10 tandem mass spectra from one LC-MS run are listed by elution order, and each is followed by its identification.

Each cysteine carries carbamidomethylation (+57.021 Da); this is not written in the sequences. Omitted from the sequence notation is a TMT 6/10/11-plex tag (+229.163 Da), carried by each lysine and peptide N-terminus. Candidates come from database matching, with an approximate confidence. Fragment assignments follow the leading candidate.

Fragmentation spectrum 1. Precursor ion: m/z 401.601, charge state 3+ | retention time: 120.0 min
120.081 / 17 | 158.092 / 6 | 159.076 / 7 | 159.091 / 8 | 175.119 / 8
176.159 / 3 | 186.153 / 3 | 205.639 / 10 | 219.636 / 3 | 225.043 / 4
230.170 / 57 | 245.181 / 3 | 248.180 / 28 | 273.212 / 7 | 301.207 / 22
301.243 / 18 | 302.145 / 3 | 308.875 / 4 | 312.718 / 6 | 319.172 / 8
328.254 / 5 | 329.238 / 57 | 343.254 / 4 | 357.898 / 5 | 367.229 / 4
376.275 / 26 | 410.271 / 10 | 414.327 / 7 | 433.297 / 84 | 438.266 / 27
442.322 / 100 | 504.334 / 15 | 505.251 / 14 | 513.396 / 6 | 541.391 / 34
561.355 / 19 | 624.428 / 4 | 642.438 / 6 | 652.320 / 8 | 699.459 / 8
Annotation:
y1: 376.275
y2: 433.297
y3: 504.334
y4: 561.355
b1: 329.238
b2: 442.322
b3: 541.391
b4: 642.438
b5: 699.459
b4-H2O: 624.428
a1: 301.243
a2: 414.327
a3: 513.396
TG internal: 159.076
whole tag: 230.170
Proposed peptides: {"VLVTGAGK": "99%"}

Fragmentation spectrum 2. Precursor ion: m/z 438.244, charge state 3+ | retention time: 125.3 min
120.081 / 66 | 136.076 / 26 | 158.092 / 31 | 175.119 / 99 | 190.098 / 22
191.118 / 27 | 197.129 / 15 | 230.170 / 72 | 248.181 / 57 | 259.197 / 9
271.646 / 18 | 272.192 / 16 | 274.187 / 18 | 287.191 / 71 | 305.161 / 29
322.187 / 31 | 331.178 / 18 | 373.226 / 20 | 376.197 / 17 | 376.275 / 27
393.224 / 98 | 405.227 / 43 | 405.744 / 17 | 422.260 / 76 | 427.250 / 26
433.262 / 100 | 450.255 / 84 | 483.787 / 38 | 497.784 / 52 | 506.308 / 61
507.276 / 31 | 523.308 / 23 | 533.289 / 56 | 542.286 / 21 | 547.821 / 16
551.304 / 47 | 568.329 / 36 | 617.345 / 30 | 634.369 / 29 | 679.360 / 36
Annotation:
y1: 175.119
y2: 322.187
y3: 393.224
y4: 506.308
y5: 634.369
b1: 287.191
b2: 450.255
b3: 551.304
b4: 679.360
y1-NH3: 158.092
y2-NH3: 305.161
y3-NH3: 376.197
y5-NH3: 617.345
b3-H2O: 533.289
a1: 259.197
a2: 422.260
a3: 523.308
Imm-F: 120.081
Imm-Y: 136.076
whole tag: 230.170
Proposed peptides: {"GYTQQLAFR": "99%"}

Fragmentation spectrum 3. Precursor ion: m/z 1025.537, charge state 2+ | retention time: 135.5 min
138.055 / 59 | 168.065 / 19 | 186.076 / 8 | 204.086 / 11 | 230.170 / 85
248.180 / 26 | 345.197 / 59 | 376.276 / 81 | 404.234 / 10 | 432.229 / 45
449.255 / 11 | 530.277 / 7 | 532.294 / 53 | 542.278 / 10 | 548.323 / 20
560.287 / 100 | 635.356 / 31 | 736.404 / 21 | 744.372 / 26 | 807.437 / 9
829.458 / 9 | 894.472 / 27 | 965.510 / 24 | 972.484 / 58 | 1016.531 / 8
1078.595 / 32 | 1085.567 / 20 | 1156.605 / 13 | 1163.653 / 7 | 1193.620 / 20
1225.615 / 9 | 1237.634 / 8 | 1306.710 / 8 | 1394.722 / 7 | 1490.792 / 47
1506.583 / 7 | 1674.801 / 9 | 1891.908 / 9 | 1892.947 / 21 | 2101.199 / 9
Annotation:
y1: 376.276
y3: 548.323
y4: 635.356
y5: 736.404
y6: 807.437
y7: 894.472
y8: 965.510
y9: 1078.595
y10: 1193.620
y11: 1306.710
y13: 1490.792
b1: 345.197
b2: 432.229
b3: 560.287
b5: 744.372
b7: 972.484
b8: 1085.567
b9: 1156.605
b15: 1674.801
b3-H2O: 542.278
b10-H2O: 1225.615
a2: 404.234
a3: 532.294
prec-H2O^2+: 1016.531
whole tag: 230.170
Proposed peptides: {"DSQPSLDLASATSGDK": "99%"}

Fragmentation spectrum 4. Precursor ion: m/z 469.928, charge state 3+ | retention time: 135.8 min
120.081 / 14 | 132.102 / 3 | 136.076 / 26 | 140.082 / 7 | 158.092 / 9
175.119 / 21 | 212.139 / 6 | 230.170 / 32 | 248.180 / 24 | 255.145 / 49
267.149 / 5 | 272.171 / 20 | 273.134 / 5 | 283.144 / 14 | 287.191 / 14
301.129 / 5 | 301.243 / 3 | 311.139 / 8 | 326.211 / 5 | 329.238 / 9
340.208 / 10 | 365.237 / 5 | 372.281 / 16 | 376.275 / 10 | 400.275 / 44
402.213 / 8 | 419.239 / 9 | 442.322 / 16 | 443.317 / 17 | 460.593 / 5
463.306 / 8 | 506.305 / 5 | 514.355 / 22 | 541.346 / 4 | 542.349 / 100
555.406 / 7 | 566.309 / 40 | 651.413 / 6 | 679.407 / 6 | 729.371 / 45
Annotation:
y1: 175.119
y2: 272.171
y3: 419.239
y4: 566.309
y5: 729.371
b1: 287.191
b2: 400.275
b4: 542.349
b5: 679.407
b5^2+: 340.208
y1-NH3: 158.092
y2-NH3: 255.145
y3-NH3: 402.213
a2: 372.281
a3: 443.317
a4: 514.355
a5: 651.413
HY-CO internal: 273.134
YF-CO internal: 283.144
HY internal: 301.129
YF internal: 311.139
Imm-F: 120.081
Imm-Y: 136.076
whole tag: 230.170
Proposed peptides: {"GLAAHYFFPR": "99%"}

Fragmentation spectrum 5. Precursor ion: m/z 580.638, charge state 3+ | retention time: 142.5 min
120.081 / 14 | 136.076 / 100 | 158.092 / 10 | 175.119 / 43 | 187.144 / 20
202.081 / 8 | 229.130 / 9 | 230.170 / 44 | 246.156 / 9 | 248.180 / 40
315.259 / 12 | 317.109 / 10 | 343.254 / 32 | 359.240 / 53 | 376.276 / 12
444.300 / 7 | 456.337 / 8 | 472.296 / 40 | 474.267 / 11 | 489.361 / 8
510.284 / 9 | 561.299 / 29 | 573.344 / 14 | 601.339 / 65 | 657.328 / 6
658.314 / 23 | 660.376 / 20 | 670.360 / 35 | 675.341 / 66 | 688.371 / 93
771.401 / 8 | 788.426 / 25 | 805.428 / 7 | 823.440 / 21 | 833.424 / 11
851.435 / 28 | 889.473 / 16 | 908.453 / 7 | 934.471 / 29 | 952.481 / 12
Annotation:
y1: 175.119
y2: 246.156
y3: 359.240
y4: 474.267
y5: 561.299
y6: 675.341
y7: 788.426
y8: 889.473
b1: 343.254
b2: 472.296
b3: 601.339
b4: 688.371
b5: 851.435
b6: 952.481
y1-NH3: 158.092
y2-NH3: 229.130
y6-H2O: 657.328
y6-NH3: 658.314
y7-NH3: 771.401
b4-H2O: 670.360
b5-H2O: 833.424
b6-H2O: 934.471
a1: 315.259
a2: 444.300
a3: 573.344
a4: 660.376
a5: 823.440
NS internal: 202.081
NSD internal: 317.109
Imm-Y: 136.076
whole tag: 230.170
Proposed peptides: {"LEESYTLNSDLAR": "99%"}

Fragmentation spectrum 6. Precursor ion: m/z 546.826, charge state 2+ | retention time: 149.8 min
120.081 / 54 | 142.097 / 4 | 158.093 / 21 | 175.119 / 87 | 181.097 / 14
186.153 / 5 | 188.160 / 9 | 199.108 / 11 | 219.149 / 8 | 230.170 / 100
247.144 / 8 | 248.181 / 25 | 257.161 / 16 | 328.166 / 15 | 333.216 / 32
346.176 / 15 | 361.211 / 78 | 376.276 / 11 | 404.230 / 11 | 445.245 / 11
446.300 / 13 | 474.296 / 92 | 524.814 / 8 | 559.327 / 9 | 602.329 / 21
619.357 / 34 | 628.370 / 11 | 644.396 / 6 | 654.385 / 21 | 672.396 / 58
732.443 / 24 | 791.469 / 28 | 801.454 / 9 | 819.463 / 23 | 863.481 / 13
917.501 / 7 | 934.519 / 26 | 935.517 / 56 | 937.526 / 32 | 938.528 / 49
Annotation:
y1: 175.119
y5: 619.357
y6: 732.443
b1: 361.211
b2: 474.296
b4: 672.396
b5: 819.463
y1-NH3: 158.093
y2-NH3: 257.161
y3-NH3: 404.230
y5-NH3: 602.329
b4-H2O: 654.385
b5-H2O: 801.454
a1: 333.216
a2: 446.300
a5: 791.469
PT-H2O internal: 181.097
PT internal: 199.108
FV-CO internal: 219.149
FV internal: 247.144
PTF-H2O internal: 328.166
PTF internal: 346.176
PTFV internal: 445.245
Imm-F: 120.081
whole tag: 230.170
Proposed peptides: {"MLPTFVR": "99%"}

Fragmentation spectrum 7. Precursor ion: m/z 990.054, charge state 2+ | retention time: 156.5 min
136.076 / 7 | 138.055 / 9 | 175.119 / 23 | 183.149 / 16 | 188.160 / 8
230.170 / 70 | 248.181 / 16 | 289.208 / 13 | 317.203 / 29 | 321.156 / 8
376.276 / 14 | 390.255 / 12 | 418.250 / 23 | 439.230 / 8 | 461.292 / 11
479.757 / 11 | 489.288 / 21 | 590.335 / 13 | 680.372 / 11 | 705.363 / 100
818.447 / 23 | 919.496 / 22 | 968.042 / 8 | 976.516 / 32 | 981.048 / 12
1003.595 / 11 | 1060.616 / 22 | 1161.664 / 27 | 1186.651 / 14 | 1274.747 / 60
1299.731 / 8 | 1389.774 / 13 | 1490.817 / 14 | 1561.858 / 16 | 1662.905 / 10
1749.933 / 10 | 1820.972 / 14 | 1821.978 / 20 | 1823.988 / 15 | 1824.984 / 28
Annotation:
y1: 175.119
y3: 439.230
y5: 680.372
y8: 1003.595
y9: 1060.616
y10: 1161.664
y11: 1274.747
y12: 1389.774
y13: 1490.817
y14: 1561.858
y15: 1662.905
b1: 317.203
b2: 418.250
b3: 489.288
b4: 590.335
b5: 705.363
b6: 818.447
b7: 919.496
b8: 976.516
b10: 1186.651
b11: 1299.731
y2-NH3: 321.156
a1: 289.208
a2: 390.255
a3: 461.292
prec-H2O^2+: 981.048
Imm-Y: 136.076
whole tag: 230.170
Proposed peptides: {"STATDITGPIILQTYR": "99%"}

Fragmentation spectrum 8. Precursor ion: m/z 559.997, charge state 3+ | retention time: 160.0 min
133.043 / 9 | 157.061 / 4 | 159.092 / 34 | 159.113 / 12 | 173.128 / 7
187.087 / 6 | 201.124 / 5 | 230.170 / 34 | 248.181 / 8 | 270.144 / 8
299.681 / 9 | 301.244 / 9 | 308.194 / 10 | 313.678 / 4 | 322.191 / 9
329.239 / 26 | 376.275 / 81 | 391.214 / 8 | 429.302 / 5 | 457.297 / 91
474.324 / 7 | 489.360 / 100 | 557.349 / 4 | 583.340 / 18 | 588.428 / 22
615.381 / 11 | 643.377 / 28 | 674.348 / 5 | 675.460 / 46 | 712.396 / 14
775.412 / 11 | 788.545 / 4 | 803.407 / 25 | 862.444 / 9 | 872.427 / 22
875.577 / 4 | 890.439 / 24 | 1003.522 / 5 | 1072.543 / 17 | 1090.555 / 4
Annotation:
y1: 376.275
y2: 489.360
y3: 588.428
y4: 675.460
y5: 788.545
y6: 875.577
b1: 329.239
b2: 457.297
b3: 643.377
b4: 803.407
b5: 890.439
b6: 1003.522
b7: 1090.555
b5-H2O: 872.427
b7-H2O: 1072.543
a1: 301.244
a2: 429.302
a3: 615.381
a4: 775.412
a5: 862.444
SL-CO internal: 173.128
SL internal: 201.124
Imm-C(cam): 133.043
Imm-W: 159.092
whole tag: 230.170
Proposed peptides: {"VQWCSLSVIK": "99%"}

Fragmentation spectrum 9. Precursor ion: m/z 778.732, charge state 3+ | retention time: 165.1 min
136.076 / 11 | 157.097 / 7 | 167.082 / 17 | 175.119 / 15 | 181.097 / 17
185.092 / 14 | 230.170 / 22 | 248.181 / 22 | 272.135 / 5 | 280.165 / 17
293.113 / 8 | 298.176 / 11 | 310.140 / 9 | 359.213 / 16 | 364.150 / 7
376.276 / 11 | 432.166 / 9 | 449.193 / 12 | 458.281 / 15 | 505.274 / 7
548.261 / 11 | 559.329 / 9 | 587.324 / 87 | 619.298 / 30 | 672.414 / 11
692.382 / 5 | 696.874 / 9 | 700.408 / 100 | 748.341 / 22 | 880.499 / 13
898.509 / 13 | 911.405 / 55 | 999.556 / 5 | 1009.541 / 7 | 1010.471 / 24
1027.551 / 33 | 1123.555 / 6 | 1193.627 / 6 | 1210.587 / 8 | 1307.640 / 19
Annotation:
y1: 175.119
y3: 449.193
y4: 548.261
y5: 619.298
y6: 748.341
y7: 911.405
y8: 1010.471
y9: 1123.555
y10: 1210.587
y11: 1307.640
b1: 359.213
b2: 458.281
b3: 587.324
b4: 700.408
b6: 898.509
b7: 1027.551
y2-NH3: 272.135
y3-NH3: 432.166
b6-H2O: 880.499
b7-H2O: 1009.541
b9-H2O: 1193.627
a3: 559.329
a4: 672.414
a7: 999.556
PS-CO internal: 157.097
PS-H2O internal: 167.082
PS internal: 185.092
PSL-H2O internal: 280.165
YE internal: 293.113
PSL internal: 298.176
YEA internal: 364.150
Imm-Y: 136.076
whole tag: 230.170
Proposed peptides: {"EVELPTEPSLVYEAVCNR": "99%"}

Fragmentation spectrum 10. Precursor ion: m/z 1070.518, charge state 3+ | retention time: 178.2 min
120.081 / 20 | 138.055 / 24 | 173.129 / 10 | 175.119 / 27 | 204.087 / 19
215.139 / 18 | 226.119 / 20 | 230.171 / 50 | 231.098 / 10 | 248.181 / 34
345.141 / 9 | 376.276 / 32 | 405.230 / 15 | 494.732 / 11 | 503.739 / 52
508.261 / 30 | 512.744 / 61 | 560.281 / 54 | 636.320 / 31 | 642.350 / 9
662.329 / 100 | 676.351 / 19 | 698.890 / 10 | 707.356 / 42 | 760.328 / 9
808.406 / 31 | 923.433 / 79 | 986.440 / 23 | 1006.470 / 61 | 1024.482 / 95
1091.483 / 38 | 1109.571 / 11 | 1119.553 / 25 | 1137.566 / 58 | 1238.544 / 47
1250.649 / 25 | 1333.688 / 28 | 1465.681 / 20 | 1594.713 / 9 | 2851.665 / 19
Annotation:
y1: 175.119
y3: 405.230
y6: 662.329
b2: 508.261
b3: 636.320
b4: 707.356
b5: 808.406
b6: 923.433
b7: 1024.482
b8: 1137.566
b9: 1250.649
y7-NH3: 760.328
y11-CH4SO: 1091.483
y12-CH4SO: 1238.544
y14-CH4SO: 1465.681
y15-CH4SO: 1594.713
b7-H2O: 1006.470
b8-H2O: 1119.553
b10-H2O: 1333.688
a8: 1109.571
TI internal: 215.139
TE internal: 231.098
TEN internal: 345.141
Imm-F: 120.081
whole tag: 230.171
Proposed peptides: {"YDQATDTILTVTENIFSSM[+15.9949]GDAGEMVR": "90%"}

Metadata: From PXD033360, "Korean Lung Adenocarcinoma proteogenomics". The sample derives from Homo sapiens. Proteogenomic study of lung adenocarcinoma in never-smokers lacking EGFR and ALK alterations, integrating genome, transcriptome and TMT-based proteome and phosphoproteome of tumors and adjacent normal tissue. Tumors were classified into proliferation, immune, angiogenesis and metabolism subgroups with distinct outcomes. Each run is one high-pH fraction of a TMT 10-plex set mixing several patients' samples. The sample: material: lung tissue; clinical group: never-smoker lung adenocarcinoma without EGFR or ALK alteration; extract: tryptic peptides, high-pH reversed-phase fraction, global proteome; fraction: 1. The peptides result from digestion with trypsin. Instrument = Q Exactive; fragmentation = HCD.